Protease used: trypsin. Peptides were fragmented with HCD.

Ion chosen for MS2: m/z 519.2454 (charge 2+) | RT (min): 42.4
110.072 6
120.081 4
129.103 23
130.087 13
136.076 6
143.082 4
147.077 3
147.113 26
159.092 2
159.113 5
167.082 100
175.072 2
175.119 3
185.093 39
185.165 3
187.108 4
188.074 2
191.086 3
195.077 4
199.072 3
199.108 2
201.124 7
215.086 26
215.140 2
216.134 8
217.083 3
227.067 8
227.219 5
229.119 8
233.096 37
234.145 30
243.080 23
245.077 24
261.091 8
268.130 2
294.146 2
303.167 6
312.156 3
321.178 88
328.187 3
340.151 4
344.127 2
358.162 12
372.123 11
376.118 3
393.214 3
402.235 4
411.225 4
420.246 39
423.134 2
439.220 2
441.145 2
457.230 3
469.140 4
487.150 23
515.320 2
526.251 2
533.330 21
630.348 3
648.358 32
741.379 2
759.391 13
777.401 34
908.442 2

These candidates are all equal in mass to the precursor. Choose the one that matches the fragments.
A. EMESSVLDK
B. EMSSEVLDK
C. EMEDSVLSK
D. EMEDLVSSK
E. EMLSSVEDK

Answer: D

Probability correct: 99%
Fragment ions: 147.113 -> y1 +K, 234.145 -> y2 +S, 321.178 -> y3 +S, 420.246 -> y4 +V, 533.330 -> y5 +L, 648.358 -> y6 +D, 777.401 -> y7 +E, 908.442 -> y8 +M, 261.091 -> b2 +EM, 129.103 -> y1-H2O, 130.087 -> y1-NH3, 216.134 -> y2-H2O, 303.167 -> y3-H2O, 402.235 -> y4-H2O, 515.320 -> y5-H2O, 630.348 -> y6-H2O, 759.391 -> y7-H2O, 243.080 -> b2-H2O, 372.123 -> b3-H2O, 487.150 -> b4-H2O, 233.096 -> a2, 147.077 -> internal SS-CO, 159.113 -> internal VS-CO, 175.072 -> internal SS, 187.108 -> internal VS, 201.124 -> internal DL-CO, 217.083 -> internal ED-CO, 227.067 -> internal ED-H2O, 229.119 -> internal DL, 245.077 -> internal ED, 328.187 -> internal DLV, 340.151 -> internal EDL-H2O, 358.162 -> internal EDL, 376.118 -> internal MED, 457.230 -> internal EDLV